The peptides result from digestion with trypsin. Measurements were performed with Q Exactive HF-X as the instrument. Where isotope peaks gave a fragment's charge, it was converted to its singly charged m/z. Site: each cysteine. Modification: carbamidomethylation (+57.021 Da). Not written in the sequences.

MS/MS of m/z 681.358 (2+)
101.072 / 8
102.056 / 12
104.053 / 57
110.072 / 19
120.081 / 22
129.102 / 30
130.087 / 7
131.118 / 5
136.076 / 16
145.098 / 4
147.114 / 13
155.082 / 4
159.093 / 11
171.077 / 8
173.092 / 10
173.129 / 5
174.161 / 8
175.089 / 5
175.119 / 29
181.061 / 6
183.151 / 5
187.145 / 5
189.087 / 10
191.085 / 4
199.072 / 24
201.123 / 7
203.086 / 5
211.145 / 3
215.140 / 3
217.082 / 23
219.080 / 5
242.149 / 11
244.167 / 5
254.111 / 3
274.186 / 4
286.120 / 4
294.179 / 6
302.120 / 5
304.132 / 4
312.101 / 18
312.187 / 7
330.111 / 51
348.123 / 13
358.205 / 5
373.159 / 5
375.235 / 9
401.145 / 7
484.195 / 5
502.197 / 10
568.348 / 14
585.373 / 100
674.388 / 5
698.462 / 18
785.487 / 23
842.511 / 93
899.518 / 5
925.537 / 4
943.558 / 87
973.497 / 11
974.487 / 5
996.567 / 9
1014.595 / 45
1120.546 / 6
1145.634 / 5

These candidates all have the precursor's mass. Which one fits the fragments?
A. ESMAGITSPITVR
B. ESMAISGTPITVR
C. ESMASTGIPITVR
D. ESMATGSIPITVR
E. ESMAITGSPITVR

D fits best.

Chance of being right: 99%
Annotated peaks: 175.12 (y1), 274.19 (y2), 375.24 (y3), 585.37 (y5), 698.46 (y6), 785.49 (y7), 842.51 (y8), 943.56 (y9), 1014.60 (y10), 1145.63 (y11), 217.08 (b2), 348.12 (b3), 358.21 (y3-NH3), 568.35 (y5-NH3), 199.07 (b2-H2O), 330.11 (b3-H2O), 401.15 (b4-H2O), 502.20 (b5-H2O), 102.06 (a1), 189.09 (a2), 145.10 (int. AT-CO), 155.08 (int. AT-H2O), 173.09 (int. AT), 173.13 (int. SI-CO), 175.09 (int. MA-CO), 183.15 (int. IP-CO), 187.15 (int. IT-CO), 191.09 (int. SM-CO), 201.12 (int. SI), 203.09 (int. MA), 211.15 (int. IP), 215.14 (int. IT), 219.08 (int. SM), 286.12 (int. MAT-H2O), 304.13 (int. MAT), 104.05 (immonium M)